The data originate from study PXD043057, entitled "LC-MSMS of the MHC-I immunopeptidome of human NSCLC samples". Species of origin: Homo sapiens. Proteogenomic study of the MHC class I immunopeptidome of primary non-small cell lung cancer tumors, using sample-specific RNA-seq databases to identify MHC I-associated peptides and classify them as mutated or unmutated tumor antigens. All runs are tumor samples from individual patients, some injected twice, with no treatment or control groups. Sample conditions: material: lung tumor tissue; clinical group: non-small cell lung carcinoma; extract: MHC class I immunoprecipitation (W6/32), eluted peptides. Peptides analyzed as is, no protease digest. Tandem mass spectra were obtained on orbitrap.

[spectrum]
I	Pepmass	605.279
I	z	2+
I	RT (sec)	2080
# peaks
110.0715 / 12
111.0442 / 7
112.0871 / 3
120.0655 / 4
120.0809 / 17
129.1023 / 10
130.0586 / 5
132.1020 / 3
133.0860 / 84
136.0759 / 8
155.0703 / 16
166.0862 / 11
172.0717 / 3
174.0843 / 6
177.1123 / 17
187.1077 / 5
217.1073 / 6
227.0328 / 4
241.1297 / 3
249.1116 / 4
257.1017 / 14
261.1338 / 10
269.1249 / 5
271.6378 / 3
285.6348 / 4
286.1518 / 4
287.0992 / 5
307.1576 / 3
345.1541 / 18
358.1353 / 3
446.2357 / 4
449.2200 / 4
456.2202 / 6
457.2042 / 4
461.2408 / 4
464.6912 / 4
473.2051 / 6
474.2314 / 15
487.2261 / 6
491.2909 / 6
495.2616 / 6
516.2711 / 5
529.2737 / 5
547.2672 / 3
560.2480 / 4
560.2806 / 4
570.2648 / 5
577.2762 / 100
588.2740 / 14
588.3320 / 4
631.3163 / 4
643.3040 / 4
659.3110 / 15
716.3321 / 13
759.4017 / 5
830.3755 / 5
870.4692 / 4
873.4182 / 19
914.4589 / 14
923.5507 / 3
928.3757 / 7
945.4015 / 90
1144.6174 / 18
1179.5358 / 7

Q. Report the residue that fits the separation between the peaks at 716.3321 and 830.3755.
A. The spacing comes out at 114.0434. That corresponds to asparagine (N), residue mass 114.0429.

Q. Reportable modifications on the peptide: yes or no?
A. No modifications to list.

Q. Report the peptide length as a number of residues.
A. 11 residues.

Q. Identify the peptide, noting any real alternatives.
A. RESNTAGNDVF
Match confidence: 99%

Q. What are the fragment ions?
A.
166.0862: y1 +F
286.1518: b2 +RE
487.2261: b4 +SN
588.2740: b5 +T
659.3110: b6 +A
716.3321: b7 +G
830.3755: b8 +N
945.4015: b9 +D
473.2051: b9(2+)
269.1249: b2-NH3
570.2648: b5-H2O
285.6348: b5-H2O(2+)
928.3757: b9-NH3
464.6912: b9-NH3(2+)
560.2806: a5
631.3163: a6
287.0992: internal GND
358.1353: internal AGND
112.0871: immonium R-NH3
120.0809: immonium F

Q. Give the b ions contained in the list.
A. b2, b4, b5, b6, b7, b8 and b9.